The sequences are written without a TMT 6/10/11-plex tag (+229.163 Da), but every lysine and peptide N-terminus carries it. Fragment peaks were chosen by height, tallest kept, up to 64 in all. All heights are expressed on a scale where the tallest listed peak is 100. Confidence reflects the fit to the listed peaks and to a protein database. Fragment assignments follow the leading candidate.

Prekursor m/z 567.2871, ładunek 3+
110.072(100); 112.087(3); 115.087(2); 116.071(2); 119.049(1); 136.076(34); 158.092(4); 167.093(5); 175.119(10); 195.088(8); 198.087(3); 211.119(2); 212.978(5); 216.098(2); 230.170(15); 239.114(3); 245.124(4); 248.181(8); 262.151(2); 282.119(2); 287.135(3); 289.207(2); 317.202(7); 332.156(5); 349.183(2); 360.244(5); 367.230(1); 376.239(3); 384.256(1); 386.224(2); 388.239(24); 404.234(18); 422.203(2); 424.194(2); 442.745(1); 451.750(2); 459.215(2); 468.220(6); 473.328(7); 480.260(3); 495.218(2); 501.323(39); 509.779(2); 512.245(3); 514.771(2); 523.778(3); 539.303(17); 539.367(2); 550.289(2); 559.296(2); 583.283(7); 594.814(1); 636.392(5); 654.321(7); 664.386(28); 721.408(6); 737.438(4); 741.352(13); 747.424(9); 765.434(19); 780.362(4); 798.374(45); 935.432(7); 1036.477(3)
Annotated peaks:
175.12 → y1 +R
262.15 → y2 +S
349.18 → y3 +S
512.25 → y4 +Y
583.28 → y5 +A
654.32 → y6 +A
741.35 → y7 +S
798.37 → y8 +G
935.43 → y9 +H
468.22 → y9 2+
1036.48 → y10 +T
317.20 → b1 +S
388.24 → b2 +A
501.32 → b3 +I
664.39 → b4 +Y
765.43 → b5 +T
451.75 → b6 2+ +H
480.26 → b7 2+ +G
523.78 → b8 2+ +S
559.30 → b9 2+ +A
594.81 → b10 2+ +A
158.09 → y1-NH3
245.12 → y2-NH3
332.16 → y3-NH3
495.22 → y4-NH3
780.36 → y8-H2O
459.22 → y9-H2O 2+
747.42 → b5-H2O
442.75 → b6-H2O 2+
514.77 → b8-H2O 2+
550.29 → b9-H2O 2+
289.21 → a1
360.24 → a2
473.33 → a3
636.39 → a4
737.44 → a5
167.09 → internal-HG-CO
195.09 → internal-HG
198.09 → internal-GSA-H2O
211.12 → internal-TH-CO
216.10 → internal-GSA
239.11 → internal-TH
282.12 → internal-HGS
287.14 → internal-GSAA
110.07 → immonium H
112.09 → immonium R-NH3
136.08 → immonium Y
230.17 → intact tag
Top candidate: SAIYTHGSAAYSSR (firm)
Mods: only the fixed ones
Chemical formula: C71[13C]4H115N20[15N]O24
Theoretical neutral mass: 1698.8528 Da
Backbone bonds with an ion: 13 of 13
Protein match: Myomesin-1 (MYOM1, A0A9L0SLX0)

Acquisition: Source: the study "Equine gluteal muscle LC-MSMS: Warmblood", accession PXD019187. The sample material stems from Equus caballus. The sample: strain: Warmblood; material: gluteus medius muscle; mixed groups: myofibrillar myopathy and control horses in one TMT10 set; extract: RIPA buffer protein extract, tryptic peptides. The digestion used trypsin. Mass spectrometer used: Q Exactive HF.